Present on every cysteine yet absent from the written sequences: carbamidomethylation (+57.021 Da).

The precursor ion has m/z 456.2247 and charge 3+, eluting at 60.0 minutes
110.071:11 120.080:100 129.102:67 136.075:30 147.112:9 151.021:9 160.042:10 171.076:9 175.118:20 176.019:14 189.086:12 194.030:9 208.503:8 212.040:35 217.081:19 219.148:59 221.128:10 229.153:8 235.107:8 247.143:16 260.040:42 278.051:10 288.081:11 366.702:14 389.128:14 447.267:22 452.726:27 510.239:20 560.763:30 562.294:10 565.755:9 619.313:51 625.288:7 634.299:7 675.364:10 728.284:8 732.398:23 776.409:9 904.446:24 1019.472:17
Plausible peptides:
- VFTDGDLGDSGKR, very strong
Modifications: none
Formula: C57H91N17O22
Monoisotopic mass: 1365.6525 Da
Precursor error: -0.1 ppm
Explained intensity: 61%
Bond coverage: 9 of 12
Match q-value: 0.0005
Explained peaks:
| m/z | ion |
|---|---|
| 120.08 | imm(F) |
| 219.15 | a2+ |
| 619.31 | y6+ |
| 560.76 | y11++ |
| 452.73 | y9++ |
| 904.45 | y9+ |
| 732.40 | y7+ |
| 447.27 | y4+ |
| 175.12 | y1+ |
| 510.24 | y10++ |
| 217.08 | internal TD |
| 1019.47 | y10+ |
| 247.14 | b2+ |
| 389.13 | internal TDGD |
| 366.70 | y7++ |
| 189.09 | internal TD-CO |
| 288.08 | internal DGD |
| 562.29 | y5+ |
| 634.30 | y12++ |
| 625.29 | y12-H2O++ |

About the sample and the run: Species listed for the study: Homo sapiens and Mus musculus. The peptides come from proteins digested with trypsin. Mass spectrometer used: Q Exactive.